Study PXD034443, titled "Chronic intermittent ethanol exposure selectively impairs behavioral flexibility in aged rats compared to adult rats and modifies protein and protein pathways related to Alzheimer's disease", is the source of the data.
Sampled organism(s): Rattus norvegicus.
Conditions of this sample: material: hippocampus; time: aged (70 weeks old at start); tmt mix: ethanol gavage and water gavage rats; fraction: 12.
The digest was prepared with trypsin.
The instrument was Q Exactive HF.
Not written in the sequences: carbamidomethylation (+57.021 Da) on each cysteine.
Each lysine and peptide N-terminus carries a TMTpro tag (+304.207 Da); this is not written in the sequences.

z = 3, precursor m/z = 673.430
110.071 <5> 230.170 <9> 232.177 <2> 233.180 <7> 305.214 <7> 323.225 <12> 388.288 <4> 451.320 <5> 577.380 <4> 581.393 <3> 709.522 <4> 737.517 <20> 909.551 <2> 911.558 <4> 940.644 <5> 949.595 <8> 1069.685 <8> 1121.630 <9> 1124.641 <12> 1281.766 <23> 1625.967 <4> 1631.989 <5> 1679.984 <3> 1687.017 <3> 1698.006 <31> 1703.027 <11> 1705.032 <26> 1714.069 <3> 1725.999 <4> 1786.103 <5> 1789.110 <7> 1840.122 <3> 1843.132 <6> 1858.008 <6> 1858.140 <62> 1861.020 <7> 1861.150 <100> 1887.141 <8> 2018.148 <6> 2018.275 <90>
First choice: KPDEGKK
Probability correct: 70%
Competing matches: something unlisted (confidence 30%)
Fragment ions: [(305.21, "cleaved tag"), (451.32, "y1"), (709.52, "a1"), (737.52, "b1"), (940.64, "y3"), (949.60, "b3"), (1069.69, "y4"), (1281.77, "y6"), (2018.28, "prec")]